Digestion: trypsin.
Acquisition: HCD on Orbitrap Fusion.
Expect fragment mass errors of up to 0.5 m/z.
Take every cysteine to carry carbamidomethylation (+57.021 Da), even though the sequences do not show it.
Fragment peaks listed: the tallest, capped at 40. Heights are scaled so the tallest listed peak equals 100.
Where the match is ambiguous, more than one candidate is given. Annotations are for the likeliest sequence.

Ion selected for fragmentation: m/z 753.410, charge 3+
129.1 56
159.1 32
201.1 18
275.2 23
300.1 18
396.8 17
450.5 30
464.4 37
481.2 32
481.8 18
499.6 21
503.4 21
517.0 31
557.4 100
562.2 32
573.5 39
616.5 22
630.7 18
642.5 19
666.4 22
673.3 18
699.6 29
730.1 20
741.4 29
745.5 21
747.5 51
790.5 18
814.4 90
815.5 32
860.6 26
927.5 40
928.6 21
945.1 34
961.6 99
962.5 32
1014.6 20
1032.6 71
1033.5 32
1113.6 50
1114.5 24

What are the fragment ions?
275.2 (y2 +KK), 503.4 (y4 +VE), 616.5 (y5 +L), 745.5 (y6 +E), 860.6 (y7 +D), 961.6 (y8 +T), 1032.6 (y9 +A), 517.0 (y9^2), 573.5 (y10^2 +L), 666.4 (y12^2 +AD), 945.1 (y17^2), 673.3 (y18^3 +K), 730.1 (y20^3 +GI), 129.1 (b2 +AG), 699.6 (b7), 814.4 (b8 +D), 927.5 (b9 +L), 464.4 (b9^2), 1113.6 (b11 +AD), 557.4 (b11^2), 1014.6 (y9-H2O), 630.7 (y17^3 or y11^2), 747.5 (p-H2O^3), 815.5 (b8+i), 928.6 (b9+i), 962.5 (y8+i), 1033.5 (y9+i), 1114.5 (b11+i)

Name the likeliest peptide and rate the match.
AGIKTLDDLADLATDELVEKK, probability 0.99

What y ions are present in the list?
y2, y4, y5, y6, y7, y8, y9, y10, y12, y17, y18 and y20.